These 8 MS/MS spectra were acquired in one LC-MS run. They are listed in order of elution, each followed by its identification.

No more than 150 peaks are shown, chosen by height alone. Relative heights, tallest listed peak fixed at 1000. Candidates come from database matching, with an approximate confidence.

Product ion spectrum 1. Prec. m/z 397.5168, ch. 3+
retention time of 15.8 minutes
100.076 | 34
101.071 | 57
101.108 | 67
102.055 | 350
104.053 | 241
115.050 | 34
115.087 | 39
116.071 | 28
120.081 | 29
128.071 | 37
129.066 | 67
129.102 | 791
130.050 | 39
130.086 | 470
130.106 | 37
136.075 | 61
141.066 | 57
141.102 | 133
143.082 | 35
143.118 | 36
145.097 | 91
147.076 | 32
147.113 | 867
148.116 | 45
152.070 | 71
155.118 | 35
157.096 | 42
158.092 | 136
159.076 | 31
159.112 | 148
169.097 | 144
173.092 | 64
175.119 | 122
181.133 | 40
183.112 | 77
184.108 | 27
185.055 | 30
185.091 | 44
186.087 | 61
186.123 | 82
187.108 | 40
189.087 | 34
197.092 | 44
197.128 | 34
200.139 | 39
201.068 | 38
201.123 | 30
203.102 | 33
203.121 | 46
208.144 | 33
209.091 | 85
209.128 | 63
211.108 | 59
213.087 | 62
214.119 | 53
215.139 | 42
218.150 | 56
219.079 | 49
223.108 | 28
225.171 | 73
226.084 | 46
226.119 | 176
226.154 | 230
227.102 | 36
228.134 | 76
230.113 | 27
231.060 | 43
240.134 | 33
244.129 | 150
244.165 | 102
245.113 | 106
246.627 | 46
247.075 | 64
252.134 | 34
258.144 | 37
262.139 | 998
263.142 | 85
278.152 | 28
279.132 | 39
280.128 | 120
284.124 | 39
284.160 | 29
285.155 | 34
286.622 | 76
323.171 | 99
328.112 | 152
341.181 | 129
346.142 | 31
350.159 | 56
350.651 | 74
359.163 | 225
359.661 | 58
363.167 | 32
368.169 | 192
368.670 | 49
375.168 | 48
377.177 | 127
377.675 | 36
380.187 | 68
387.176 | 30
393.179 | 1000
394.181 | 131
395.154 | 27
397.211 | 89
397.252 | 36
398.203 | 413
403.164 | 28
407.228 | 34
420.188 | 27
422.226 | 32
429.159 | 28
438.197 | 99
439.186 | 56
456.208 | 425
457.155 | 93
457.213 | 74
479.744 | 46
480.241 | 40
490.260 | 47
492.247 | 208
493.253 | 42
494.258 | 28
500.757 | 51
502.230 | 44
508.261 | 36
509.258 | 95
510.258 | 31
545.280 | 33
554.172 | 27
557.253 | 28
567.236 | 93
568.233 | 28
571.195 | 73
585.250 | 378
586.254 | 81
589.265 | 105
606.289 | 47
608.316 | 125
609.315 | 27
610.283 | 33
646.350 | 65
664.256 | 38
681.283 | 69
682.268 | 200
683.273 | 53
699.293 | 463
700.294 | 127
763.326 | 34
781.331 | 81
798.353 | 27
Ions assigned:
- 147.113: y1 +K
- 262.139: y2 +D
- 393.179: y3 +M
- 197.092: y3^2+
- 492.247: y4 +V
- 246.627: y4^2+
- 606.289: y5 +N
- 368.169: y6^2+ +E
- 226.154: b2 +KP
- 341.181: b3 +D
- 456.208: b4 +D
- 585.250: b5 +E
- 699.293: b6 +N
- 798.353: b7 +V
- 129.102: y1-H2O
- 130.086: y1-NH3
- 244.129: y2-H2O
- 245.113: y2-NH3
- 375.168: y3-H2O
- 589.265: y5-NH3
- 359.163: y6-H2O^2+
- 208.144: b2-H2O
- 209.128: b2-NH3
- 323.171: b3-H2O
- 438.197: b4-H2O
- 439.186: b4-NH3
- 567.236: b5-H2O
- 284.124: b5-H2O^2+
- 681.283: b6-H2O
- 682.268: b6-NH3
- 781.331: b7-NH3
- 101.108: a1
- 557.253: a5
- 185.091: internal-PD-CO
- 186.123: internal-NV-CO
- 213.087: internal-PD
- 214.119: internal-NV
- 219.079: internal-MD-CO
- 231.060: internal-DD
- 247.075: internal-MD
- 328.112: internal-PDD
- 346.142: internal-VMD
- 457.155: internal-PDDE
- 571.195: internal-PDDEN
- 102.055: imm(E)
- 104.053: imm(M)
- 130.106: y1-H2O isotope
- 148.116: y1 isotope
- 263.142: y2 isotope
- 359.661: y6-H2O^2+ isotope
- 368.670: y6^2+ isotope
- 394.181: y3 isotope
- 457.213: b4 isotope
- 493.253: y4 isotope
- 494.258: y4 2nd isotope
- 586.254: b5 isotope
- 683.273: b6-NH3 isotope
- 700.294: b6 isotope
Sequence: KPDDENVMDK [firm, 99%]
Share of listed intensity explained: 65% | From protein: Uncharacterized protein (AXG93_2884s1230, A0A176WKQ9)

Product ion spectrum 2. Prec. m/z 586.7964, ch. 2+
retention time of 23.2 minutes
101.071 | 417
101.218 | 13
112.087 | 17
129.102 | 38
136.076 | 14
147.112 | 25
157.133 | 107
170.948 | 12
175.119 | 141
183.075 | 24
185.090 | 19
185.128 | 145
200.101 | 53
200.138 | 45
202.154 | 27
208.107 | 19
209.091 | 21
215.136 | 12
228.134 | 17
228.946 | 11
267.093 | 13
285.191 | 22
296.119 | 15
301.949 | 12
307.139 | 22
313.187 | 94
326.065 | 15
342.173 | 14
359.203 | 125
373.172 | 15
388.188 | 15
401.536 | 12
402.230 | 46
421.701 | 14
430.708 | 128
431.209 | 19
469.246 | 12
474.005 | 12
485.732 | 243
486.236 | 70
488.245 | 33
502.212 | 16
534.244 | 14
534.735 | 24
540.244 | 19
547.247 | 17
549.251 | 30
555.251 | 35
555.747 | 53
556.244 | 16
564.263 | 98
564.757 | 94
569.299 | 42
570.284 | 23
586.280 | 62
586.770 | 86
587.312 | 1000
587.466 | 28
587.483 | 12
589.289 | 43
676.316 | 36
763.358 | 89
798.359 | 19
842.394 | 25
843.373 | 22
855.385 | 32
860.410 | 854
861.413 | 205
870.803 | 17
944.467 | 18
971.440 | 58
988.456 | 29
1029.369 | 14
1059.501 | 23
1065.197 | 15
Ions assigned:
- 175.119: y1 +R
- 359.203: y3 +PS
- 488.245: y4 +E
- 589.289: y5 +T
- 676.316: y6 +S
- 763.358: y7 +S
- 860.410: y8 +P
- 430.708: y8^2+
- 988.456: y9 +Q
- 1059.501: y10 +A
- 185.128: b2 +LA
- 313.187: b3 +Q
- 342.173: y3-NH3
- 373.172: y7-H2O^2+
- 842.394: y8-H2O
- 843.373: y8-NH3
- 421.701: y8-H2O^2+
- 971.440: y9-NH3
- 485.732: y9-H2O^2+
- 157.133: a2
- 285.191: a3
- 185.090: internal-PS
- 200.101: internal-AQ
- 502.212: internal-PSSTE
- 101.071: imm(Q)
- 112.087: imm(R-NH3)
- 431.209: y8^2+ isotope
- 486.236: y9-H2O^2+ isotope
- 861.413: y8 isotope
Sequence: LAQPSSTEPSR [firm, 99%]
Share of listed intensity explained: 58%

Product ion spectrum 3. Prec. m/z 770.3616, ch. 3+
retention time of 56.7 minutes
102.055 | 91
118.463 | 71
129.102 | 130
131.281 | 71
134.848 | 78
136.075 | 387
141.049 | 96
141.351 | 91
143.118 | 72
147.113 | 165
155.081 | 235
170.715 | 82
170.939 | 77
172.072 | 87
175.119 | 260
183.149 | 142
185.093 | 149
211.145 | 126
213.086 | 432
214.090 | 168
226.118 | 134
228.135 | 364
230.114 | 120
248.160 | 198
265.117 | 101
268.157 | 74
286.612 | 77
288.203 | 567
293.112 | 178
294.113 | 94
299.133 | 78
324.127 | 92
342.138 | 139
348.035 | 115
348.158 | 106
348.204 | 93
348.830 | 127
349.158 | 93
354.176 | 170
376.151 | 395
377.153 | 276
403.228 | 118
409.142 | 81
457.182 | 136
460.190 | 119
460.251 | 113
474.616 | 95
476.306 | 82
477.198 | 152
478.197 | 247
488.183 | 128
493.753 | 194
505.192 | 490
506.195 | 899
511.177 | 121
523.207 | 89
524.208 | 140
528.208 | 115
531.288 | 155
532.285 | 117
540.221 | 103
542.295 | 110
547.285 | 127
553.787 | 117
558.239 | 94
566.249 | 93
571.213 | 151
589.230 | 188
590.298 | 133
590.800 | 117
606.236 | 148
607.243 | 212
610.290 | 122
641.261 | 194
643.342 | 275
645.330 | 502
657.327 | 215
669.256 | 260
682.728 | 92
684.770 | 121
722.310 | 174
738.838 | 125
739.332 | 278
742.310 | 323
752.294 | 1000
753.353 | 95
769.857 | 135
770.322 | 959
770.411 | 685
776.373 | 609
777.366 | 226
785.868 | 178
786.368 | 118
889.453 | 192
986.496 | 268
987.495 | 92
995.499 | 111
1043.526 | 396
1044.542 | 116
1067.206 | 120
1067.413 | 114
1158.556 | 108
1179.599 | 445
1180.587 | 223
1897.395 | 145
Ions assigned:
- 175.119: y1 +R
- 288.203: y2 +I
- 403.228: y3 +D
- 531.288: y4 +Q
- 645.330: y5 +N
- 776.373: y6 +M
- 889.453: y7 +L
- 986.496: y8 +P
- 493.753: y8^2+
- 1043.526: y9 +G
- 1158.556: y10 +D
- 785.868: y14^2+
- 155.081: b2 +GP
- 226.118: b3 +A
- 354.176: b4 +Q
- 610.290: b6 +QQ
- 739.332: b7 +E
- 722.310: b7-NH3
- 299.133: internal-PSN
- 102.055: imm(E)
- 786.368: y14^2+ isotope
- 987.495: y8 isotope
Sequence: GPAQQQEPSNNDGPLMNQDIR [good, 90%]
Share of listed intensity explained: 24% | From protein: Translation initiation factor IF-3 (AXG93_3857s1270, A0A176W3B0)

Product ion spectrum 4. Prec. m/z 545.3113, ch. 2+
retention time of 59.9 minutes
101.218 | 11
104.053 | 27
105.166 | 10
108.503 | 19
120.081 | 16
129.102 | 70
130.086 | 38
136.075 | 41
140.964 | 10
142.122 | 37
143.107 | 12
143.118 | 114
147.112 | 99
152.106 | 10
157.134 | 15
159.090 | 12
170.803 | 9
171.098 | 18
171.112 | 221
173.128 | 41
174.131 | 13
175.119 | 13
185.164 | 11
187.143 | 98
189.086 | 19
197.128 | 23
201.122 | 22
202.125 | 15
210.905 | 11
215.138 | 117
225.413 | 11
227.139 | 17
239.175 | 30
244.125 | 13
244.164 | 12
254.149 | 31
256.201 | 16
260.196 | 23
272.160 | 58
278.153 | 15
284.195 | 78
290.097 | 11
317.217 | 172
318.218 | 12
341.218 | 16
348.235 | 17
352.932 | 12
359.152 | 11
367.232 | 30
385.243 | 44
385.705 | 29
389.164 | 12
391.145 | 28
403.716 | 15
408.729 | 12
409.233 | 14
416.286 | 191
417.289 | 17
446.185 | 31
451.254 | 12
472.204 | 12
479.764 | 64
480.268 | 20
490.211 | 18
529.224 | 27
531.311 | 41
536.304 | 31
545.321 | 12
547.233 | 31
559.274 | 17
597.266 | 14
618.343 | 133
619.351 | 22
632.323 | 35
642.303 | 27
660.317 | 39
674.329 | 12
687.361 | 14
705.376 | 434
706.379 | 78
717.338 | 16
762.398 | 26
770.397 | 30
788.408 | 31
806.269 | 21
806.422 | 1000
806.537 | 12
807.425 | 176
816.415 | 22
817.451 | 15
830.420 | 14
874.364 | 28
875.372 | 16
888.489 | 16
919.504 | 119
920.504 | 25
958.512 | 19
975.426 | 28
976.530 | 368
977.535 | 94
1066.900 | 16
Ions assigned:
- 147.112: y1 +K
- 260.196: y2 +I
- 317.217: y3 +G
- 416.286: y4 +V
- 531.311: y5 +D
- 618.343: y6 +S
- 705.376: y7 +S
- 806.422: y8 +T
- 403.716: y8^2+
- 919.504: y9 +I
- 976.530: y10 +G
- 171.112: b2 +LG
- 284.195: b3 +I
- 385.243: b4 +T
- 674.329: b7 +SSD
- 830.420: b9 +VG
- 129.102: y1-H2O
- 130.086: y1-NH3
- 687.361: y7-H2O
- 788.408: y8-H2O
- 451.254: y9-H2O^2+
- 958.512: y10-H2O
- 479.764: y10-H2O^2+
- 367.232: b4-H2O
- 143.118: a2
- 256.201: a3
- 536.304: p-H2O^2+
- 187.143: internal-IT-CO
- 189.086: internal-TS
- 197.128: internal-IT-H2O
- 215.138: internal-IT
- 254.149: internal-GIT-H2O
- 272.160: internal-GIT
- 290.097: internal-SSD
- 359.152: internal-SDVG
- 389.164: internal-SSDV
- 391.145: internal-TSSD
- 318.218: y3 isotope
- 417.289: y4 isotope
- 480.268: y10-H2O^2+ isotope
- 619.351: y6 isotope
- 706.379: y7 isotope
- 807.425: y8 isotope
- 920.504: y9 isotope
- 977.535: y10 isotope
Sequence: LGITSSDVGIK [firm, 99%]
Share of listed intensity explained: 80%

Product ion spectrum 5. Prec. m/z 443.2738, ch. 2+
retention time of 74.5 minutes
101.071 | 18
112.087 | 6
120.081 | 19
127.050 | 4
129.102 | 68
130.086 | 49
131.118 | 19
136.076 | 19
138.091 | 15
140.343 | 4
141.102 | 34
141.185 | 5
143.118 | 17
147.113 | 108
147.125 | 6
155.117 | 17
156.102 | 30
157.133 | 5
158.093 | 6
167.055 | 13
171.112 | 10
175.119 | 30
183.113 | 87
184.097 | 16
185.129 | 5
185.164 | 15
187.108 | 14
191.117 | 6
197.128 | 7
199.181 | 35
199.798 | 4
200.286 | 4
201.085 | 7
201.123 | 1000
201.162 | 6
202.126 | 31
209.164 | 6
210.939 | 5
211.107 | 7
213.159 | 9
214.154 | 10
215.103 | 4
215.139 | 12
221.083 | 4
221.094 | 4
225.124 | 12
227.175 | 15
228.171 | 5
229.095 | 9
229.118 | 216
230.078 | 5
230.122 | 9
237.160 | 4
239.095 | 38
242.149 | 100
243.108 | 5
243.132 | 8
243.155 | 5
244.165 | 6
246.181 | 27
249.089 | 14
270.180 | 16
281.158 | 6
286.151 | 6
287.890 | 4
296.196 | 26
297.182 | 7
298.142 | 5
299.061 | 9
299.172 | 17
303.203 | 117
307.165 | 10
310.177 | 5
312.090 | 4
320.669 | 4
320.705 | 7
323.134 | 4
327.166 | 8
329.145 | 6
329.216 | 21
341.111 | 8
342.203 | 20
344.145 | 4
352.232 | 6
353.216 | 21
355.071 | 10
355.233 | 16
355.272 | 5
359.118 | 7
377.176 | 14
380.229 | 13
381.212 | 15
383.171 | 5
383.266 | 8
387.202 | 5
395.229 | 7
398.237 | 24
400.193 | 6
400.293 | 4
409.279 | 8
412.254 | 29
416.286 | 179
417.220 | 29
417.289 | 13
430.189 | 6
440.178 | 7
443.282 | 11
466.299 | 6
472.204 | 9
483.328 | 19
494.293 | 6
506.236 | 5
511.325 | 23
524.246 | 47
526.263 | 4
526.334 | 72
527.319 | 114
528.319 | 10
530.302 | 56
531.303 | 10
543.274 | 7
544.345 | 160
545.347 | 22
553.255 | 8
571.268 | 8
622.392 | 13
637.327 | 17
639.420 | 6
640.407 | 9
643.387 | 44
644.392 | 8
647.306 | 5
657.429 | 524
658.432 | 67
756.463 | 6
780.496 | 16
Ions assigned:
- 147.113: y1 +K
- 246.181: y2 +V
- 303.203: y3 +G
- 416.286: y4 +L
- 544.345: y5 +Q
- 657.429: y6 +L
- 329.216: y6^2+
- 229.118: b2 +DL
- 342.203: b3 +L
- 129.102: y1-H2O
- 130.086: y1-NH3
- 228.171: y2-H2O
- 527.319: y5-NH3
- 640.407: y6-NH3
- 320.705: y6-NH3^2+
- 211.107: b2-H2O
- 201.123: a2
- 143.118: internal-LG-CO
- 171.112: internal-LG
- 199.181: internal-LL-CO
- 214.154: internal-LQ-CO
- 227.175: internal-LL
- 242.149: internal-LQ
- 270.180: internal-LGV
- 299.172: internal-QLG
- 355.233: internal-LLQ
- 398.237: internal-QLGV
- 412.254: internal-LQLG
- 101.071: imm(Q)
- 202.126: a2 isotope
- 230.122: b2 isotope
- 243.155: internal-LQ isotope
- 417.289: y4 isotope
- 528.319: y5-NH3 isotope
- 545.347: y5 isotope
- 658.432: y6 isotope
Sequence: DLLQLGVK [firm, 99%]
Share of listed intensity explained: 71% | From protein: Transcription termination factor MTERF4, chloroplastic (AXG93_2782s1120, A0A176WQW9)

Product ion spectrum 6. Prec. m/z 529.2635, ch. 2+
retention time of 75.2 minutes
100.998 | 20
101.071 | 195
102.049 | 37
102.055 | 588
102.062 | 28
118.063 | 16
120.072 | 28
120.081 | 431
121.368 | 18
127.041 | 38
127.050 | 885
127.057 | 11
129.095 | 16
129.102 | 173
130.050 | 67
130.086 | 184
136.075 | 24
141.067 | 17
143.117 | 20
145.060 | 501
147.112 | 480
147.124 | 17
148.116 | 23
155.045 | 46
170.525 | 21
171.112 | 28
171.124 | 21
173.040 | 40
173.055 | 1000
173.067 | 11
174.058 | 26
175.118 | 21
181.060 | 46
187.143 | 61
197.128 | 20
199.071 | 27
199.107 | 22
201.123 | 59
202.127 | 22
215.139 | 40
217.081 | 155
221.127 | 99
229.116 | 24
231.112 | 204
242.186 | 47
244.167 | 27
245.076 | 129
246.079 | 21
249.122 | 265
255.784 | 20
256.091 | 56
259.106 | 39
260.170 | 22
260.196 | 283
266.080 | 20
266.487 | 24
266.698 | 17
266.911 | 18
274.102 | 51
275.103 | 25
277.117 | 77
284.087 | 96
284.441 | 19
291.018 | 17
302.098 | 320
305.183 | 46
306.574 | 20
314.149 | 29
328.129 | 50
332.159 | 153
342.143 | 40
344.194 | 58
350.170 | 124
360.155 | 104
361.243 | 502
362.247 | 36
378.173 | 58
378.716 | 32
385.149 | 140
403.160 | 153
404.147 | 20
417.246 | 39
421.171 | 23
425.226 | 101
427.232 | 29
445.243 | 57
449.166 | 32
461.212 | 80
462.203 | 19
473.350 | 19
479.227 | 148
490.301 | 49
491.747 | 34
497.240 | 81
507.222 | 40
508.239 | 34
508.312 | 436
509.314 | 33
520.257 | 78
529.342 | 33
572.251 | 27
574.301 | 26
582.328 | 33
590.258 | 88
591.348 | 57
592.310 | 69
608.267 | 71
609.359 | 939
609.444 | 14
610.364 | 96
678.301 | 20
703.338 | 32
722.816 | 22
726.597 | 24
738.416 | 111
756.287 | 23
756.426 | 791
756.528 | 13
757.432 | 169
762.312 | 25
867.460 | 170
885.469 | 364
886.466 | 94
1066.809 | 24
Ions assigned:
- 147.112: y1 +K
- 260.196: y2 +I
- 361.243: y3 +T
- 508.312: y4 +F
- 609.359: y5 +T
- 305.183: y5^2+
- 756.426: y6 +F
- 378.716: y6^2+
- 885.469: y7 +E
- 173.055: b2 +GD
- 302.098: b3 +E
- 449.166: b4 +F
- 129.102: y1-H2O
- 130.086: y1-NH3
- 242.186: y2-H2O
- 490.301: y4-H2O
- 591.348: y5-H2O
- 738.416: y6-H2O
- 867.460: y7-H2O
- 491.747: y8-H2O^2+
- 155.045: b2-H2O
- 284.087: b3-H2O
- 145.060: a2
- 274.102: a3
- 421.171: a4
- 520.257: p-H2O^2+
- 187.143: internal-TI-CO
- 197.128: internal-TI-H2O
- 215.139: internal-TI
- 217.081: internal-DE-CO
- 221.127: internal-FT-CO
- 231.112: internal-FT-H2O
- 245.076: internal-DE
- 249.122: internal-FT
- 259.106: internal-EF-H2O
- 277.117: internal-EF
- 332.159: internal-TFT-H2O
- 350.170: internal-TFT
- 497.240: internal-FTFT
- 102.055: imm(E)
- 120.081: imm(F)
- 148.116: y1 isotope
- 174.058: b2 isotope
- 246.079: internal-DE isotope
- 362.247: y3 isotope
- 509.314: y4 isotope
- 610.364: y5 isotope
- 757.432: y6 isotope
- 886.466: y7 isotope
Sequence: GDEFTFTIK [firm, 99%]
Share of listed intensity explained: 72%

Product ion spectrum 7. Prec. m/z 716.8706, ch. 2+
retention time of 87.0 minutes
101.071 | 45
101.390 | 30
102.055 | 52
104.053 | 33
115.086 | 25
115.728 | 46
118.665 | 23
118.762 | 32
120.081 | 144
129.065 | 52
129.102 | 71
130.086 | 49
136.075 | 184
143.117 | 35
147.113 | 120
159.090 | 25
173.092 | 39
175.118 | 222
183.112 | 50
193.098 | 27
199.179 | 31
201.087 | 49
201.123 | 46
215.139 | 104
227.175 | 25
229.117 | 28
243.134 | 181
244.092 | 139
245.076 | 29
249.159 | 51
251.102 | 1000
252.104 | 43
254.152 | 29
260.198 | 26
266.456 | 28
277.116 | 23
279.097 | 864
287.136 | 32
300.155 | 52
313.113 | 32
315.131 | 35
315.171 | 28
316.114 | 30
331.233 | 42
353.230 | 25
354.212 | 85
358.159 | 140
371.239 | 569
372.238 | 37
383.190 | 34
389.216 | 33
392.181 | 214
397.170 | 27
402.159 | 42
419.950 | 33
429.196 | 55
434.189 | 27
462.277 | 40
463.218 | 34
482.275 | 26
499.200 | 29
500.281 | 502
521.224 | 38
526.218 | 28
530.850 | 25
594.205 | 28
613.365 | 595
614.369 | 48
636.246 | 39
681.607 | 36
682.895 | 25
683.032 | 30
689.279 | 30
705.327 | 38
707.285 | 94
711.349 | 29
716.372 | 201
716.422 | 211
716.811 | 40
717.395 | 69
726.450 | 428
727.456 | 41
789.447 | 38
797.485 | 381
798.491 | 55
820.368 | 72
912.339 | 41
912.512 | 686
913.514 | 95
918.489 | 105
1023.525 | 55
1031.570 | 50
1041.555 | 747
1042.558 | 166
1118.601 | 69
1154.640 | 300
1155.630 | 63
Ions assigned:
- 175.118: y1 +R
- 371.239: y3 +PV
- 500.281: y4 +E
- 613.365: y5 +L
- 726.450: y6 +L
- 797.485: y7 +A
- 912.512: y8 +D
- 1041.555: y9 +E
- 1154.640: y10 +L
- 279.097: b2 +DY
- 392.181: b3 +L
- 521.224: b4 +E
- 636.246: b5 +D
- 707.285: b6 +A
- 820.368: b7 +L
- 353.230: y3-H2O
- 354.212: y3-NH3
- 482.275: y4-H2O
- 689.279: b6-H2O
- 251.102: a2
- 199.179: internal-LL-CO
- 215.139: internal-LE-CO
- 227.175: internal-LL
- 243.134: internal-LE
- 245.076: internal-ED
- 300.155: internal-DAL
- 316.114: internal-EDA
- 358.159: internal-LED
- 429.196: internal-LEDA
- 102.055: imm(E)
- 136.075: imm(Y)
- 252.104: a2 isotope
- 614.369: y5 isotope
- 727.456: y6 isotope
- 798.491: y7 isotope
- 913.514: y8 isotope
- 1042.558: y9 isotope
Sequence: DYLEDALLEPVR [firm, 99%]
Share of listed intensity explained: 74%

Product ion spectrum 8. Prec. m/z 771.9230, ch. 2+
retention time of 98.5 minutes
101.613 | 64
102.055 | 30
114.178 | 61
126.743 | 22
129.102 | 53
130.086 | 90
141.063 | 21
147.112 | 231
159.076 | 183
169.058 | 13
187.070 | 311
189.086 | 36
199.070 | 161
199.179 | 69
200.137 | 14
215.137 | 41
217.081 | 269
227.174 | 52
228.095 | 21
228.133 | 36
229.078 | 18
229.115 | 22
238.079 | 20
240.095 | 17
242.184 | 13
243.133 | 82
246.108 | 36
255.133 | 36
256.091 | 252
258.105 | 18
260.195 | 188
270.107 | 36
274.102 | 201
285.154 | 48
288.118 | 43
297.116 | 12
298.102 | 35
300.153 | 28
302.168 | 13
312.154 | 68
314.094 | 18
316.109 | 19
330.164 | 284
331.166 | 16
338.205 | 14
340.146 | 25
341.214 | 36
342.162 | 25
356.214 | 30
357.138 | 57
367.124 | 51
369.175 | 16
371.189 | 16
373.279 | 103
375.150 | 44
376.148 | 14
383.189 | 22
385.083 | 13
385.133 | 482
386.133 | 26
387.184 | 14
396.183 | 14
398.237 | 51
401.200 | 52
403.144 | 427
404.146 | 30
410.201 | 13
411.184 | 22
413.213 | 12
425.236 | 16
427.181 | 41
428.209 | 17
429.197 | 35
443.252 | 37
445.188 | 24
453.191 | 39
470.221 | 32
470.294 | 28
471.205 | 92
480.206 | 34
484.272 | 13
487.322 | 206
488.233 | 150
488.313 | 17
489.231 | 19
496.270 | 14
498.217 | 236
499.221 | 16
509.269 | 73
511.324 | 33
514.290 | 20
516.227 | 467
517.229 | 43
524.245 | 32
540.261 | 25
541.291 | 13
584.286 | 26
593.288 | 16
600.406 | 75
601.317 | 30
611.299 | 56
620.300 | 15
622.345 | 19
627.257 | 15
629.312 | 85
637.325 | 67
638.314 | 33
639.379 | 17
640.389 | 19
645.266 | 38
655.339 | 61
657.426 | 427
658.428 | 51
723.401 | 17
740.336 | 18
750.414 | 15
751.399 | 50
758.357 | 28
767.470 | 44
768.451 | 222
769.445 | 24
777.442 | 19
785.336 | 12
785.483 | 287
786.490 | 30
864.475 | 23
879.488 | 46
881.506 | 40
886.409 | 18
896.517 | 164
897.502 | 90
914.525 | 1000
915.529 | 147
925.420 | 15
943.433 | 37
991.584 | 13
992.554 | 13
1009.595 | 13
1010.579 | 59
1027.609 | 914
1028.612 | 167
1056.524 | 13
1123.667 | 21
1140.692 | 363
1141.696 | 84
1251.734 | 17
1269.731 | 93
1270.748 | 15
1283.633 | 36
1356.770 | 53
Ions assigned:
- 147.112: y1 +K
- 260.195: y2 +L
- 373.279: y3 +L
- 487.322: y4 +N
- 600.406: y5 +L
- 657.426: y6 +G
- 785.483: y7 +Q
- 914.525: y8 +E
- 1027.609: y9 +I
- 1140.692: y10 +L
- 1269.731: y11 +E
- 1356.770: y12 +S
- 187.070: b2 +DA
- 274.102: b3 +S
- 403.144: b4 +E
- 516.227: b5 +L
- 629.312: b6 +I
- 758.357: b7 +E
- 886.409: b8 +Q
- 943.433: b9 +G
- 1056.524: b10 +L
- 1283.633: b12 +NL
- 129.102: y1-H2O
- 130.086: y1-NH3
- 242.184: y2-H2O
- 470.294: y4-NH3
- 768.451: y7-NH3
- 896.517: y8-H2O
- 897.502: y8-NH3
- 1009.595: y9-H2O
- 1010.579: y9-NH3
- 1123.667: y10-NH3
- 1251.734: y11-H2O
- 169.058: b2-H2O
- 256.091: b3-H2O
- 385.133: b4-H2O
- 498.217: b5-H2O
- 611.299: b6-H2O
- 740.336: b7-H2O
- 925.420: b9-H2O
- 159.076: a2
- 246.108: a3
- 375.150: a4
- 488.233: a5
- 601.317: a6
- 189.086: internal-SE-CO
- 199.070: internal-SE-H2O
- 199.179: internal-LI-CO
- 200.137: internal-LN-CO
- 215.137: internal-EL-CO
- 217.081: internal-SE
- 227.174: internal-LI
- 228.133: internal-LN
- 240.095: internal-EQ-H2O
- 243.133: internal-EL
- 258.105: internal-EQ
- 270.107: internal-ASE-H2O
- 285.154: internal-GLN
- 288.118: internal-ASE
- 312.154: internal-SEL-H2O
- 330.164: internal-SEL
- 338.205: internal-ELI-H2O
- 341.214: internal-LNL
- 356.214: internal-ELI
- 371.189: internal-IEQ
- 398.237: internal-GLNL
- 401.200: internal-ASEL
- 413.213: internal-QGLN
- 428.209: internal-IEQG
- 484.272: internal-LIEQ
- 102.055: imm(E)
- 331.166: internal-SEL isotope
- 386.133: b4-H2O isotope
- 404.146: b4 isotope
- 489.231: a5 isotope
- 499.221: b5-H2O isotope
- 517.229: b5 isotope
- 658.428: y6 isotope
- 786.490: y7 isotope
- 915.529: y8 isotope
- 1028.612: y9 isotope
- 1141.696: y10 isotope
Sequence: DASELIEQGLNLLK [firm, 99%]
Share of listed intensity explained: 84% | From protein: serine--tRNA ligase (AXG93_1842s1150, A0A176WFL7)

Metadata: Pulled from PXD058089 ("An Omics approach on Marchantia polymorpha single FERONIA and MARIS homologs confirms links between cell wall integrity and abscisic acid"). Species sampled: Marchantia polymorpha. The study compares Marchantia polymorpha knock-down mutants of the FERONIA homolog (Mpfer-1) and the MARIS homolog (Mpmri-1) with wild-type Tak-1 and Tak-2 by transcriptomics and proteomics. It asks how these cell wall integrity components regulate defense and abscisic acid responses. Recorded for this sample: run type: fraction series; material: thallus with rhizoids; pooled conditions: Tak-1, Tak-2, Mpfer-1, Mpmri-1; extract: strong cation exchange fractionation; fraction: SCX fraction 5. The proteins had been digested by trypsin. Mass spectrometer: Q Exactive Plus. Fragmentation method: HCD.